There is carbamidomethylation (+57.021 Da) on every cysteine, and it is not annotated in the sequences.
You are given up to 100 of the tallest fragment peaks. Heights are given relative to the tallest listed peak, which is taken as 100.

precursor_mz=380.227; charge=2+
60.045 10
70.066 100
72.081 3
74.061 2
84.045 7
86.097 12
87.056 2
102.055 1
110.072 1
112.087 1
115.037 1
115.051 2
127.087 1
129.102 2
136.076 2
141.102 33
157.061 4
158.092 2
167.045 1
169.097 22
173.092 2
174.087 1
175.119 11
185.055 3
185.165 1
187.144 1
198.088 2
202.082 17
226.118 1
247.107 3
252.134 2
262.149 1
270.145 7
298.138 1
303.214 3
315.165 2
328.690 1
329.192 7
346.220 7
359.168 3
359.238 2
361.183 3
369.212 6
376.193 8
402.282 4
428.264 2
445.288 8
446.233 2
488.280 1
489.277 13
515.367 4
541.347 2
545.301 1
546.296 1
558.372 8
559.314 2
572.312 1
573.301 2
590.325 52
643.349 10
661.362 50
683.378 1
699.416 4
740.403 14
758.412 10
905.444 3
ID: SNLAKAR
Estimated probability: 60%
Alternatives: n/a
Observed mass: 758.439 Da
Interpreted peaks:
202.082  b2
86.097  immonium L/I
175.119  y1
60.045  a1
445.288  y4
558.372  y5
185.055  b2-NH3
541.347  y5-NH3
315.165  b3
428.264  y4-NH3
87.056  immonium N
158.092  y1-NH3
174.087  a2
112.087  immonium R-NH3
298.138  b3-NH3

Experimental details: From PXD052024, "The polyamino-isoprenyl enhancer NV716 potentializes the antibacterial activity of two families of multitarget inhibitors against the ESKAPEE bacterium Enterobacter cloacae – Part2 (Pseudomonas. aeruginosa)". Sampled organism(s): Pseudomonas aeruginosa BWHPSA046. Lysate (1 mg/mL) incubated with CyC32yne 200 µM or DMSO overnight; click reaction with desthiobiotin-PEG3-azide; acetone precipitation; streptavidin enrichment; in-gel trypsin digestion; nanoLC-MS/MS on Q Exactive Plus (HCD). Recorded for this sample: strain: PAO1; material: total cell lysate; extract: streptavidin enrichment of desthiobiotin-clicked proteins. The protease here was trypsin. Data acquired on Q Exactive Plus. Charge deconvolution was applied to those fragments whose charge was readable.